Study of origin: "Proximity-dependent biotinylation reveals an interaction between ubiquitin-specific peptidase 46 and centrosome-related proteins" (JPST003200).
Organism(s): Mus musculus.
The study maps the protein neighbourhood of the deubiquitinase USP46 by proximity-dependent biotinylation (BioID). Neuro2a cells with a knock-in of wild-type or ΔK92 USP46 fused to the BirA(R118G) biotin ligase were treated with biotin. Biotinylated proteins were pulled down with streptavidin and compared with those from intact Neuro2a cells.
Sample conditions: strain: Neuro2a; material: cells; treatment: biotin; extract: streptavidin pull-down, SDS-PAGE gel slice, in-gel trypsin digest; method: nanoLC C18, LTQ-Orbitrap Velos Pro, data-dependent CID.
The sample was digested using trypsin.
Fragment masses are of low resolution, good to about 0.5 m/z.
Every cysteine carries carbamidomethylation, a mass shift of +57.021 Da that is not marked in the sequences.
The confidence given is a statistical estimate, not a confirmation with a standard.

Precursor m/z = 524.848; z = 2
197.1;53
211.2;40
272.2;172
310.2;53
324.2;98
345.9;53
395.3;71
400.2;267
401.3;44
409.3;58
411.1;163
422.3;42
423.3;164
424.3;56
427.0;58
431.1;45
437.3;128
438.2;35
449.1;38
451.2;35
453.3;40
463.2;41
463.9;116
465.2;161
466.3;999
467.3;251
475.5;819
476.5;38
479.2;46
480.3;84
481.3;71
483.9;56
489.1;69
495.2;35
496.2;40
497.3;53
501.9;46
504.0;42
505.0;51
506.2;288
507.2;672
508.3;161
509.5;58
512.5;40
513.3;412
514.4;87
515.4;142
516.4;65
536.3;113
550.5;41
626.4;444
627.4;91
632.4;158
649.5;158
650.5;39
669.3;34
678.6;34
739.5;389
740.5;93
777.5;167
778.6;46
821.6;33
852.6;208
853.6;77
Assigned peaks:
272.2: y2
400.2: y3
513.3: y4
626.4: y5
739.5: y6
852.6: y7
475.5: y8(2+)
197.1: b2
310.2: b3
423.3: b4
536.3: b5
649.5: b6
777.5: b7
395.3: a4
401.3: y3+i
424.3: b4+i
514.4: y4+i
627.4: y5+i
650.5: b6+i
740.5: y6+i
778.6: b7+i
853.6: y7+i
Sequence: VPILLLQPR 99%
Modifications: none | Intensity explained: 46% | Cleavages seen: 7 of 8 | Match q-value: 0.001